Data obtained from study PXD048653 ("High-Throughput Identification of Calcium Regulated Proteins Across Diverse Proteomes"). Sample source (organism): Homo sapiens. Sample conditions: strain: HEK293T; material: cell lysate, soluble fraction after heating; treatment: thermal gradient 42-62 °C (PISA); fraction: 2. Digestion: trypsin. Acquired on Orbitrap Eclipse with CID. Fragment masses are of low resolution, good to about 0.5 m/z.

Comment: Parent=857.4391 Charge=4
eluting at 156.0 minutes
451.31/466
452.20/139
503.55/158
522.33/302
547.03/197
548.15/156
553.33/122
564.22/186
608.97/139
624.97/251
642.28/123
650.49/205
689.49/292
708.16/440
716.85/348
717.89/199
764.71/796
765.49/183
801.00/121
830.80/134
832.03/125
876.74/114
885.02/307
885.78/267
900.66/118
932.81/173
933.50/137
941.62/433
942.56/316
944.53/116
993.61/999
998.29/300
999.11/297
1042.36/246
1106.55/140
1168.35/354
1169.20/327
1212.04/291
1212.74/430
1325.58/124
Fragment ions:
| m/z | ion |
|---|---|
| 451.31 | y1 |
| 522.33 | y2 |
| 650.49 | y3 |
| 503.55 | y6^2 |
| 547.03 | y7^2 |
| 624.97 | y8^2 |
| 689.49 | y9^2 |
| 885.02 | y12^2 |
| 941.62 | y13^2 |
| 998.29 | y14^2 |
| 944.53 | b6 |
| 1168.35 | b17^2 |
| 1212.04 | b18^2 |
| 452.20 | y1 iso1 |
Candidate sequences: {"[TMTpro]-ENPDLAC[Carbamidomethyl]LQSIIFDEERSPEEQAK[TMTpro]": 0.99}
PTMs: a TMTpro tag on the N-terminus, carbamidomethylation on C7 and a TMTpro tag on K24
Elemental formula: C135[13C]14H238N34[15N]4O51S
Monoisotopic mass: 3425.7270 Da
Mass error: +0.1 ppm
Cleavages seen: 11 of 23
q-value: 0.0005
Protein: Tetratricopeptide repeat protein 4 (TTC4, O95801)
Residues: 57-80
Species: Homo sapiens